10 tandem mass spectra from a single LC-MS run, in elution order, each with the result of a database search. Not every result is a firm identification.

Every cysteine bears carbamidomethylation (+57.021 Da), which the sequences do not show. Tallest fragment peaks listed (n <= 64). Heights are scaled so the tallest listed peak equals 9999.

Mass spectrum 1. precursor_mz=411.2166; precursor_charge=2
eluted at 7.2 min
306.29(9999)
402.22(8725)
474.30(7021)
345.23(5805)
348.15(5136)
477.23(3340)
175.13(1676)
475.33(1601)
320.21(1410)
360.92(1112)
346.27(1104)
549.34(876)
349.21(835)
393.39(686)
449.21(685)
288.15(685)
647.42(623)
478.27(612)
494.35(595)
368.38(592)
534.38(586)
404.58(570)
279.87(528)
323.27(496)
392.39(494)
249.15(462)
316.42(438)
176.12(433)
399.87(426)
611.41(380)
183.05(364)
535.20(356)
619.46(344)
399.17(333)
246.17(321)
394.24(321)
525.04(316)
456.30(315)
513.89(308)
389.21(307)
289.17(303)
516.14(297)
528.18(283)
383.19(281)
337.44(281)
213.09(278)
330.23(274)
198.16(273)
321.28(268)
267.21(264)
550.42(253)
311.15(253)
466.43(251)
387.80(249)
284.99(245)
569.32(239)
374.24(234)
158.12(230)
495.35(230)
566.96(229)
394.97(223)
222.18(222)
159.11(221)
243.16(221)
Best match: [Gln->pyro-Glu]-QVHEGLR (80%); something else (20%)
Annotation: y_1-NH3+ at 158.12, y_1+ at 175.13, y_2+ at 288.15, y_5++ at 306.29, a_3+ at 320.21, b_3-H2O+ at 330.23, y_3+ at 345.23, b_3+ at 348.15, parent-H2O++ at 402.22, y_4-H2O+ at 456.30, y_4+ at 474.30, y_4+ iso1 at 475.33, b_4+ at 477.23, b_4+ iso1 at 478.27, y_5+ at 611.41, b_6+ at 647.42

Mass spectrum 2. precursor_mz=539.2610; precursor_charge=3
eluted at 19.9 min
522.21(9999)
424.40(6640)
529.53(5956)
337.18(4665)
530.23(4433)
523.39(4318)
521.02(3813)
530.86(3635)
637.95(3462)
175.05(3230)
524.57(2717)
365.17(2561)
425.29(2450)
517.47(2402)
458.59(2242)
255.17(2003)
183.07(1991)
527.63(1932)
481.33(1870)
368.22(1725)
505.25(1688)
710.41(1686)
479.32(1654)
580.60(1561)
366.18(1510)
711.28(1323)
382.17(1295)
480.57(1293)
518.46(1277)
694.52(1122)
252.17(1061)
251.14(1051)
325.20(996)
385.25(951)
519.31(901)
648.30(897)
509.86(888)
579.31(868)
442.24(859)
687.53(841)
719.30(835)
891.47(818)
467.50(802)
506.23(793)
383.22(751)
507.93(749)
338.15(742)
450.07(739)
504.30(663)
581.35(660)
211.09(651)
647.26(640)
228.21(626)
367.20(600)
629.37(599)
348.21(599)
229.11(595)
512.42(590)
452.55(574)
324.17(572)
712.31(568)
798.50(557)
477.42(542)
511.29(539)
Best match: no peptide assigned

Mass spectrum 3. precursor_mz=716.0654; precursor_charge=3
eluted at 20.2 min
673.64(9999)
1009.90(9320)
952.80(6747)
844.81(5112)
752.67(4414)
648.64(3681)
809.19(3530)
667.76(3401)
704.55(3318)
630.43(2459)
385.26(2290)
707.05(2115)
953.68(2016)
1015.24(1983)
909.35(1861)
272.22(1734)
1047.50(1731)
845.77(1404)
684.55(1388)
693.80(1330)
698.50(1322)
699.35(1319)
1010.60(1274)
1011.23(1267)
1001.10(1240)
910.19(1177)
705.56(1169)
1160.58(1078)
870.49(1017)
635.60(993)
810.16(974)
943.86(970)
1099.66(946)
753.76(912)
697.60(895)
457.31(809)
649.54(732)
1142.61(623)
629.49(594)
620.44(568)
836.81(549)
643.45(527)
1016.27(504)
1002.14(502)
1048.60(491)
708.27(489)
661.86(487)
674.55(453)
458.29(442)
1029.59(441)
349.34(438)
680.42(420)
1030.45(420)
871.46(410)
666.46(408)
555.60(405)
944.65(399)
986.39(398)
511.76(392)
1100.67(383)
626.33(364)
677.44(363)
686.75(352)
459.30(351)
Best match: KNSEALAHGLLQTGLRPGQR (98%)
Annotation: y_4+ at 457.31, b_6-NH3+ at 626.33, y_18+++ at 635.60, b_6+ at 643.45, y_12++ at 648.64, y_19+++ or b_13-H2O++ at 673.64, y_14++ at 752.67, y_15++ at 809.19, y_16++ at 844.81, y_17++ at 909.35, y_18++ at 952.80, y_19++ at 1009.90

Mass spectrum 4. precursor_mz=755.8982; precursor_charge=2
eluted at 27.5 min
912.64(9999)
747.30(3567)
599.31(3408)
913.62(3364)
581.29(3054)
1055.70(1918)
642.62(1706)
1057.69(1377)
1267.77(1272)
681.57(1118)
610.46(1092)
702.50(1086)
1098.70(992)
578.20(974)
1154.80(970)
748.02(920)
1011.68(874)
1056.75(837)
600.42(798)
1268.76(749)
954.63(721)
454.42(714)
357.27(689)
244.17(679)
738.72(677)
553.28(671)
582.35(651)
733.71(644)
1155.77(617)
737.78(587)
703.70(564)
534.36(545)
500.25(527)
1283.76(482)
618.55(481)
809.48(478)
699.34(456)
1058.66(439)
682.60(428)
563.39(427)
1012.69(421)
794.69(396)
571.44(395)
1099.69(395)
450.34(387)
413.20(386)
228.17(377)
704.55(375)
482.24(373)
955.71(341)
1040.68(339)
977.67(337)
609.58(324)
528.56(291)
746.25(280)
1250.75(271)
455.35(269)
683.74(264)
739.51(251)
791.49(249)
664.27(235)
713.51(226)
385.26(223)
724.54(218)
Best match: GSMHSVPLPAPYVR (95%)
Annotation: a_4+ at 385.26, b_4+ at 413.20, b_5-H2O+ at 482.24, b_5+ at 500.25, y_4+ at 534.36, b_6-H2O+ at 581.29, b_6-H2O+ iso1 at 582.35, b_6+ at 599.31, b_6+ iso1 at 600.42, y_11++ at 618.55, y_6+ at 702.50, y_6+ iso1 at 703.70, parent-H2O++ at 747.30, b_8-H2O+ at 791.49, b_8+ at 809.48, y_8+ at 912.64, y_8+ iso1 at 913.62, b_10+ at 977.67, y_9+ at 1011.68, y_9+ iso1 at 1012.69, y_10+ at 1098.70, y_10+ iso1 at 1099.69

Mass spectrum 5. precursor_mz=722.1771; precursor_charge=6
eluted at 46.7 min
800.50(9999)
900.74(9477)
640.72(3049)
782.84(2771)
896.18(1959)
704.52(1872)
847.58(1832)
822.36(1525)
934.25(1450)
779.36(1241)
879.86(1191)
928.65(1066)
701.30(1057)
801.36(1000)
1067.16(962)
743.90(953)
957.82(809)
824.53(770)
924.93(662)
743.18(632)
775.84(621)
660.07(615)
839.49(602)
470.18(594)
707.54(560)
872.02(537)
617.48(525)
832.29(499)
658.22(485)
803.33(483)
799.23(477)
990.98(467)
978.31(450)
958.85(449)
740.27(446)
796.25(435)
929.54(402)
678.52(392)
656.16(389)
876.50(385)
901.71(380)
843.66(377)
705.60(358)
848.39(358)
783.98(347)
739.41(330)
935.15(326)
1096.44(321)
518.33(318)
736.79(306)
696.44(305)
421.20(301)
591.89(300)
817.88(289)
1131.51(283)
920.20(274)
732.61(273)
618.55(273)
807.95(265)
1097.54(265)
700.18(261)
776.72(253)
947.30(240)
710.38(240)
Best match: unassigned

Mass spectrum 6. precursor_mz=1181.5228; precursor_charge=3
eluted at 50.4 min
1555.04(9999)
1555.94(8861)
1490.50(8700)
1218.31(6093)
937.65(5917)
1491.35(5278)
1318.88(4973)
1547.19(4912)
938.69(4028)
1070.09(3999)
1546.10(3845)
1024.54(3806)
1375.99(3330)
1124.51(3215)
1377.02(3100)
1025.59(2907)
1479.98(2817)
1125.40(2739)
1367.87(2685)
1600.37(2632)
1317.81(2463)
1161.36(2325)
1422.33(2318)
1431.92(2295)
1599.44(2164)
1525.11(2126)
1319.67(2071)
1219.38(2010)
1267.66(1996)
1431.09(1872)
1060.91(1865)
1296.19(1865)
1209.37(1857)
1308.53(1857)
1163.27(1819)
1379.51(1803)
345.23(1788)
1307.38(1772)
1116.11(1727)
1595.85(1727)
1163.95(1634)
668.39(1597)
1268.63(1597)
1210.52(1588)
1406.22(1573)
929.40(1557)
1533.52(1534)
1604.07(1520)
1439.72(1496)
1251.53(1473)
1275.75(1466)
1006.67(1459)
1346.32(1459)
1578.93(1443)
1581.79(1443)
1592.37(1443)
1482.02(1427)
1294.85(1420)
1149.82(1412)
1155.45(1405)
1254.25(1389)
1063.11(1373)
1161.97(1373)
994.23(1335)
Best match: no reliable match

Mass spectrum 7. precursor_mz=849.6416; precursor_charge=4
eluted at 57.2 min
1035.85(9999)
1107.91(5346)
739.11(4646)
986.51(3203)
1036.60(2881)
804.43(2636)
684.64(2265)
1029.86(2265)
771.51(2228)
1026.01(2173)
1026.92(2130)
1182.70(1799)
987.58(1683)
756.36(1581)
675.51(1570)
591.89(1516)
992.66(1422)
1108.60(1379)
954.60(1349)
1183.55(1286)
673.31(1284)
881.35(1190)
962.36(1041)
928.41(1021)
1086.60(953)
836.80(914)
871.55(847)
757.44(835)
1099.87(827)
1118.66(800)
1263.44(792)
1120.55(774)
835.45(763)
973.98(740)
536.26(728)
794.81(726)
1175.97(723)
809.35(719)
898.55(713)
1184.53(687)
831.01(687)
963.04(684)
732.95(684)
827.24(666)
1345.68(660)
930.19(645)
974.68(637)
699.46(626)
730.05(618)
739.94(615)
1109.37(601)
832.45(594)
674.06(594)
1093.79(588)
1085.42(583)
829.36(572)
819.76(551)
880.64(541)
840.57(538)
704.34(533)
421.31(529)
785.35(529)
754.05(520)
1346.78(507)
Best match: none found

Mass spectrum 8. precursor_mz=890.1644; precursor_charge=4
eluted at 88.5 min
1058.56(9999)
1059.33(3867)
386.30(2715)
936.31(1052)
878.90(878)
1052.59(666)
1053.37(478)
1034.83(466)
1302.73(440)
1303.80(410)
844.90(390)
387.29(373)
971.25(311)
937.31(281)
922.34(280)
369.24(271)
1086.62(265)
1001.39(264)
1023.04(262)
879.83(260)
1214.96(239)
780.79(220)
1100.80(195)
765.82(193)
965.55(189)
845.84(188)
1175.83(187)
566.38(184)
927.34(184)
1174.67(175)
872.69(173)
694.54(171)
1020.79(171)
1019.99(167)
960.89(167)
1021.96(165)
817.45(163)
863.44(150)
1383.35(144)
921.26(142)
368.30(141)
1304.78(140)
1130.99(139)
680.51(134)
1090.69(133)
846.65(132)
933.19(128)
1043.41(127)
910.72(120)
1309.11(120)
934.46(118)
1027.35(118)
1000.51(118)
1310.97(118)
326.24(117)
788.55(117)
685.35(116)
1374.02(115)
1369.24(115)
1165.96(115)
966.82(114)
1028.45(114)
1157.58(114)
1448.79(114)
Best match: no peptide assigned

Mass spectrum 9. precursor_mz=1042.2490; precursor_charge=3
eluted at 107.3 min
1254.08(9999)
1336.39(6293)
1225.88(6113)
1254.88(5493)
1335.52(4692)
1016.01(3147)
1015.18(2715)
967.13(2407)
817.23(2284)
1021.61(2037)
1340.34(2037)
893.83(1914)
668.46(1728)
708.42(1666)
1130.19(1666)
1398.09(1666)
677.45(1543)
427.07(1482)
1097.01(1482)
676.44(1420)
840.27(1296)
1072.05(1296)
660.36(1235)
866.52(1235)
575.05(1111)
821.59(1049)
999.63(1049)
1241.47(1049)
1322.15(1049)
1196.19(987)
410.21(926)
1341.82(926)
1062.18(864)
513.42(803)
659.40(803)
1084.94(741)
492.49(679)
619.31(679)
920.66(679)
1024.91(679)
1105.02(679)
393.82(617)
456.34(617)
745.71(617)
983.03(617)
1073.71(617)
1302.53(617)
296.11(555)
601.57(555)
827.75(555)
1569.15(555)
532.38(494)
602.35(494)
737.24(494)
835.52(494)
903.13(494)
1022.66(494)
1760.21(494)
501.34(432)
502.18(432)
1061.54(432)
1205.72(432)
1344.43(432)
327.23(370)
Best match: EVNLYGPPLLSPEAAAALLTAIVIPHIGER (90%)
Annotation: b_5+ at 619.31, b_6-NH3+ at 659.40, y_12++ at 660.36, b_6+ at 676.44, y_20+++ at 677.45, y_6+ at 708.42, y_24+++ at 817.23, y_7+ at 821.59, y_8+ at 920.66, y_29+++ at 999.63, y_20++ at 1015.18, y_21++ at 1072.05, y_11+ at 1205.72, y_25++ at 1254.08, y_26++ at 1335.52

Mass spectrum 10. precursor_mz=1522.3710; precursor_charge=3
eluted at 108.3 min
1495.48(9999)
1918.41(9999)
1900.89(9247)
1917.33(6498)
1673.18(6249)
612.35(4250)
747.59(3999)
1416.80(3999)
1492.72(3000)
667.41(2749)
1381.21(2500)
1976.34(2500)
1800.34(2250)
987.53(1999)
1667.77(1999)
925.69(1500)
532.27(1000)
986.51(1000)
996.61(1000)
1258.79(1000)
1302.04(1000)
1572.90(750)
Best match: no peptide assigned

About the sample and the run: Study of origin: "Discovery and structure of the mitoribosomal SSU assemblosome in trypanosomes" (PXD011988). Organism of origin: Trypanosoma brucei brucei TREU927. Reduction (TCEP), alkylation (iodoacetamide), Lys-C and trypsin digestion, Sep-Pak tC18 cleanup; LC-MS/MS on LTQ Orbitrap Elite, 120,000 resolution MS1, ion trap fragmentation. The sample: strain: TREU927; material: affinity-purified mitoribosomal small subunit assembly intermediate. Digestion of the proteins employed trypsin. MS used: LTQ Orbitrap Elite. Fragment masses are of low resolution, good to about 0.5 m/z.